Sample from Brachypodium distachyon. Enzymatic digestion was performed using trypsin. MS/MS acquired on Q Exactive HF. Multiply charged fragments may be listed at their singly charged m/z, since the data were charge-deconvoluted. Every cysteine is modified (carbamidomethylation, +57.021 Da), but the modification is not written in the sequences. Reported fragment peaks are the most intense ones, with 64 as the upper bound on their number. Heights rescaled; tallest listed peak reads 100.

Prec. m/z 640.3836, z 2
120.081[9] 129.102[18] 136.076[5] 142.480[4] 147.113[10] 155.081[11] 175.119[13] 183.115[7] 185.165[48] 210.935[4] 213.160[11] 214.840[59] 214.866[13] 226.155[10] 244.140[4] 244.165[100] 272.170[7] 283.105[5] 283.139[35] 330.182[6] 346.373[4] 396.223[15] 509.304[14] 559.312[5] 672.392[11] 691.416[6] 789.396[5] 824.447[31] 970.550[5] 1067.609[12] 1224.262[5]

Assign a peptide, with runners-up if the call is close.
IVPGQLLTVDPK
Confidence in the match: secure, 99%

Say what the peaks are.
129.102 = y1-H2O+ | 147.113 = y1+ | 155.081 = internal PG | 185.165 = a2+ | 213.160 = b2+ | 226.155 = y2-H2O+ | 244.165 = y2+ | 283.139 = internal PGQ | 396.223 = internal PGQL | 509.304 = internal PGQLL | 559.312 = y5+ | 672.392 = y6+ | 970.550 = y9+ | 1067.609 = y10+

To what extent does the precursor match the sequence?
From the calculated m/z, 640.3846, an error of -1.6 ppm follows.

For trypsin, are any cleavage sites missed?
The peptide contains none.